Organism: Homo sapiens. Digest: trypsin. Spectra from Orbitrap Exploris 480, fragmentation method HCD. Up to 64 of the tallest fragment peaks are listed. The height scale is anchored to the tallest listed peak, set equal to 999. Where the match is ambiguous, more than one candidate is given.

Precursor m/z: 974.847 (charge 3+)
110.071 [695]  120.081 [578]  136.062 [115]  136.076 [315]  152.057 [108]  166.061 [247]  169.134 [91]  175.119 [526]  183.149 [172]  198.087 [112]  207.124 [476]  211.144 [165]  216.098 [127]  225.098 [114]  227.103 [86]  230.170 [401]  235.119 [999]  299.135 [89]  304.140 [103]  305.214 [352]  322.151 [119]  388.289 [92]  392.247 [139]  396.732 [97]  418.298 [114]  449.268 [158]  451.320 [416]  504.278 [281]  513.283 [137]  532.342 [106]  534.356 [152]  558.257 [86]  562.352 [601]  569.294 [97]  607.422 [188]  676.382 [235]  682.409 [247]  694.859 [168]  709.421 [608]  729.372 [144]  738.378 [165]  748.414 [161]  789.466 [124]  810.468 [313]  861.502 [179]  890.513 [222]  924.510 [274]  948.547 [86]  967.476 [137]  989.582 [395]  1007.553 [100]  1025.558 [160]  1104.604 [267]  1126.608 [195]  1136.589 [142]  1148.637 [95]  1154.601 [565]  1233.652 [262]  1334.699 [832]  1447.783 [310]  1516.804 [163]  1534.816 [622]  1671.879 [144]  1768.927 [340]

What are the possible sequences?
(tmtpro)-SGLFTNTEPHSITEDVTISAVMLR
Estimated confidence: almost certain

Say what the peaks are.
175.119: y1; 676.382: y6; 789.466: y7; 890.513: y8; 989.582: y9; 1104.604: y10; 1233.652: y11; 1334.699: y12; 1447.783: y13; 1534.816: y14; 1671.879: y15; 1768.927: y16; 392.247: b1; 449.268: b2; 562.352: b3; 709.421: b4; 810.468: b5; 924.510: b6; 1025.558: b7; 1154.601: b8; 694.859: b10++; 738.378: b11++; 967.476: b15++; 1516.804: y14-H2O; 1007.553: b7-H2O; 1136.589: b8-H2O; 729.372: b11-H2O++; 534.356: a3; 1126.608: a8; 198.087: int TN-H2O; 207.124: int PH-CO; 216.098: int TN; 225.098: int HS; 227.103: int EP; 235.119: int PH; 304.140: int PHS-H2O; 322.151: int PHS; 110.071: H immonium; 120.081: F immonium; 305.214: tag ion